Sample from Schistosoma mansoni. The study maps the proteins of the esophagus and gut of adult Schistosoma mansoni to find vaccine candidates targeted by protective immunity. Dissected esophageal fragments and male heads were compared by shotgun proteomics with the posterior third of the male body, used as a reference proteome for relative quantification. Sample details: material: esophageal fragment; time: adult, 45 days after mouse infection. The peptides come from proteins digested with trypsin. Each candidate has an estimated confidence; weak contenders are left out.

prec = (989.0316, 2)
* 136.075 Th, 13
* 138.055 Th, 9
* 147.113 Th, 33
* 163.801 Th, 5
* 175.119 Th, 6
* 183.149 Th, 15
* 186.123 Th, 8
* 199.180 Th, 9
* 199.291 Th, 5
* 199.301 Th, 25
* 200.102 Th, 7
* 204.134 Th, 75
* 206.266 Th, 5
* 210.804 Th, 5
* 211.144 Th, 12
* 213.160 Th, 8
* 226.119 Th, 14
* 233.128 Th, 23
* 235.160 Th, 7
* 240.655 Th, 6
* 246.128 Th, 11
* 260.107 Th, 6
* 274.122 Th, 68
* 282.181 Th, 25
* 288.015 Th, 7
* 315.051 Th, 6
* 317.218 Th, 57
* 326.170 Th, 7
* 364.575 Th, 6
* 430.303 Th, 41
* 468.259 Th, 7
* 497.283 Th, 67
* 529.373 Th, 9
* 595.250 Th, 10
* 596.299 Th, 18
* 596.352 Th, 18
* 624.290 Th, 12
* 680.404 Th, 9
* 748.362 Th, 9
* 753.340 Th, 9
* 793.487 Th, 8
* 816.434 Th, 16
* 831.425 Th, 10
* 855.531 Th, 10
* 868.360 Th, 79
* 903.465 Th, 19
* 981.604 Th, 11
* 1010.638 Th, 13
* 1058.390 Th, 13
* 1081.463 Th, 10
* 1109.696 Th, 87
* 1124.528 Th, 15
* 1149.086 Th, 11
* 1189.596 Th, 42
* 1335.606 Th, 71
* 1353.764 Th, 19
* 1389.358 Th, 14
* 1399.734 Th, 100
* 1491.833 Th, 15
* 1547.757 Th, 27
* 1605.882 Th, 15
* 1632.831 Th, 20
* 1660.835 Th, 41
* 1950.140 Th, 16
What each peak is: 147.113 [y1 +K], 204.134 [y2 +G], 317.218 [y3 +L], 430.303 [y4 +L], 529.373 [y5 +V], 1010.638 [y9], 1109.696 [y10 +V], 1353.764 [y12 +ED], 274.122 [b2 +LC(+57.02)], 624.290 [b5 +VNH], 753.340 [b6 +E], 868.360 [b7 +D], 1335.606 [b11], 1547.757 [b13 +IV], 1660.835 [b14 +L], 186.123 [y2-H2O], 246.128 [a2], 596.299 [a5], 213.160 [internal IV], 260.107 [internal C(+57.02)V], 326.170 [internal PDI], 468.259 [internal DVRP]
Putative IDs: {"LC(+57.02)VNHEDVRPDIVLLGK": 0.99}
Molecular formula: C86H145N25O26S; Calculated mass: 1976.0513 Da; Mass error: -1.4 ppm; Share of listed intensity explained: 51%; Bond coverage: 11 of 16; Residues whose order the peaks leave open: L1-C2, V3-H5, R9-D11
Probable co-eluting peptide: YSPQGENC(+57.02)SGNNPYPIAQSSGYVPGAPR (3+, m/z 989.78): 175.119 [y1], 497.283 [y5], 596.352 [y6], 816.434 [y8], 903.465 [y9], 1189.596 [y12], 1399.734 [y14]